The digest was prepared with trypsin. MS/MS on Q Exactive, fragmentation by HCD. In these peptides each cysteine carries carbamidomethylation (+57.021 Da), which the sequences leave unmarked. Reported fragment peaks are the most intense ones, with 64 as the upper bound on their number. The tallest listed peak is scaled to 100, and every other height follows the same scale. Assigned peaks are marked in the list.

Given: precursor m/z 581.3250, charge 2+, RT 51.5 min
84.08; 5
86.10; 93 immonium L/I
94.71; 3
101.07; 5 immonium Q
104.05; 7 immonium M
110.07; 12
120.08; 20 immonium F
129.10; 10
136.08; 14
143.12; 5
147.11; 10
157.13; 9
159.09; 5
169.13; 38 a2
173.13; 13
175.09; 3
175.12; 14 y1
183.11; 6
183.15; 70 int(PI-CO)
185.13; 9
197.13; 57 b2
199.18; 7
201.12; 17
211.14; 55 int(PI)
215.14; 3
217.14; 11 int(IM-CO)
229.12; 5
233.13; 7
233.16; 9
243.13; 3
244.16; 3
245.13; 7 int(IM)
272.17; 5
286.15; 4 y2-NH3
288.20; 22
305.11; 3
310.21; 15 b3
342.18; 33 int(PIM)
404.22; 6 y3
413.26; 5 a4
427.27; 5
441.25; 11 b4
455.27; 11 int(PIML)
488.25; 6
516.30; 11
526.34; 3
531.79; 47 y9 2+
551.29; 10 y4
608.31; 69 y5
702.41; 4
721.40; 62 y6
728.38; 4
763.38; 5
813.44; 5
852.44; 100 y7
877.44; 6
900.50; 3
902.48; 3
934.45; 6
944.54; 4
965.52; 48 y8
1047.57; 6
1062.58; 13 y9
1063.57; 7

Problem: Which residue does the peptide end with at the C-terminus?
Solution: R = arginine.

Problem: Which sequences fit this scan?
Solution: VPIMLGFTQR (99%)

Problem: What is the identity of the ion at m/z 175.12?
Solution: The ion y1 gives the peak at m/z 175.12; it corresponds to the last residue (R), charge 1+.

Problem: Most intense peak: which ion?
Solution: The ion y7 accounts for m/z 852.44: the last 7 residues (MLGFTQR), charge 1+.

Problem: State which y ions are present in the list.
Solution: y1, y3, y4, y5, y6, y7, y8 and y9.